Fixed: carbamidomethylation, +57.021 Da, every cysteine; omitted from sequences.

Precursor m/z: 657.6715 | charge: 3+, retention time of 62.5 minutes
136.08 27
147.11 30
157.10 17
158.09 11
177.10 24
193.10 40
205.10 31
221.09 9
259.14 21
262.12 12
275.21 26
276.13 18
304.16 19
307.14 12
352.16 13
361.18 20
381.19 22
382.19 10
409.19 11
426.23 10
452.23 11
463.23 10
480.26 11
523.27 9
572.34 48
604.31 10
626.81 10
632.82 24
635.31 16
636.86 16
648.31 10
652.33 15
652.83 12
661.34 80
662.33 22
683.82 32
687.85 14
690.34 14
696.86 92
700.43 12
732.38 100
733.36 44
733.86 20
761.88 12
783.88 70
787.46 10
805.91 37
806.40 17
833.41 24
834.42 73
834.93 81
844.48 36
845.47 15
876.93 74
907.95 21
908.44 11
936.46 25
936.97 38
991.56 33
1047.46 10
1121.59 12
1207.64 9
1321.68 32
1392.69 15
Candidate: VGFGFAAGGSEFGSKPAEKK - 99%
Modifications: none
Elemental formula: C90H135N23O27
Theoretical neutral mass: 1969.9898 Da
Explained intensity: 64%
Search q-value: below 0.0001
Protein's organism: Bacillus atrophaeus
Measured neutral mass: 1969.993 Da
Order not fixed by the main ion series: S10-E11, P16-E18
Identified fragments:
y1	147.11
b2	157.10
internal-GF-CO	177.10
internal-GF	205.10
internal-GFG	262.12
y2	275.21
internal-GFA	276.13
b3	304.16
internal-FGF	352.16
b4	361.18
internal-GFGF	409.19
internal-KPAE	426.23
y5	572.34
y11++	604.31
y12++	632.82
y13-H2O++	652.33
y13-NH3++	652.83
y13++	661.34
y14-H2O++	687.85
y14++	696.86
y6	700.43
y15++	732.38
y7	787.46
y16++	805.91
b10-H2O	833.41
y17++	834.42
y17++ isotope	834.93
y8	844.48
y18++	907.95
y19++	936.46
y19++ isotope	936.97
y9	991.56
y11	1207.64
y13	1321.68
y14	1392.69

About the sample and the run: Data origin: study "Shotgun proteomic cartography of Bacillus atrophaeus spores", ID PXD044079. The sample analysed here came from Bacillus atrophaeus ATCC 9372. Sample conditions: strain: ATCC 9372; material: spores; extract: SDS-PAGE single band, trypsin digest. Proteins were digested with trypsin. The instrument used was Q Exactive HF.